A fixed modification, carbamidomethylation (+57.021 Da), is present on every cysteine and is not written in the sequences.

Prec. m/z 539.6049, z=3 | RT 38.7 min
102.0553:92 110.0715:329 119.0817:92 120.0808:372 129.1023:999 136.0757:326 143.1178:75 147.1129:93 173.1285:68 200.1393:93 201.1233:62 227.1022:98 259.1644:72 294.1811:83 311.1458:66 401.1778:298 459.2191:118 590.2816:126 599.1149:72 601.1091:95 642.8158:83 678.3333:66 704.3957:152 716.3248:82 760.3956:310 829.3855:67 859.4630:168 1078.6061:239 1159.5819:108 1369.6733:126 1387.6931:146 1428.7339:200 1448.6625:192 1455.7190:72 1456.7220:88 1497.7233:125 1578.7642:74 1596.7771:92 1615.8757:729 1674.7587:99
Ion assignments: y1-H2O = 102.0553; Imm-H = 110.0715; Imm-Y = 136.0757; y5 = 590.2816; y7 = 760.3956; y8 = 859.4630; y10 = 1159.5819; b12 = 1369.6733; y12 = 1387.6931; b13 = 1497.7233
Proposed sequence: TQIDHYVGIARDQT, secure, 99%
Mods: none | Chemical formula: C69H109N21O24 | Theoretical neutral mass: 1615.7954 Da | Mass error: -1.6 ppm | Explained intensity: 27% | Cleavages seen: 7 of 13 | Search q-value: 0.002 | Protein match: Reticulon-3 (Rtn3, Q9ES97) | Protein positions: 931-944 | Species: Mus musculus | Observed mass: 1615.793 Da | Residues the ladder does not order: T1-Q2, I3-D4, H5-Y6, G8-I9, A10-D12

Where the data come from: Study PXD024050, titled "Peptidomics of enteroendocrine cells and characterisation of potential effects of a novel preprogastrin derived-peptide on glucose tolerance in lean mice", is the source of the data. The sample was sourced from Mus musculus. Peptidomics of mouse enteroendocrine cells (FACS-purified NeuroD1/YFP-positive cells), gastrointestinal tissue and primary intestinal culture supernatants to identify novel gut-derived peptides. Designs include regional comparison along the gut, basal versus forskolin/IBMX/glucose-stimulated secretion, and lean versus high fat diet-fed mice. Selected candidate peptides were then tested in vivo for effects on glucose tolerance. The experiment did not involve protease digestion of the sample. Source instrument: Q Exactive.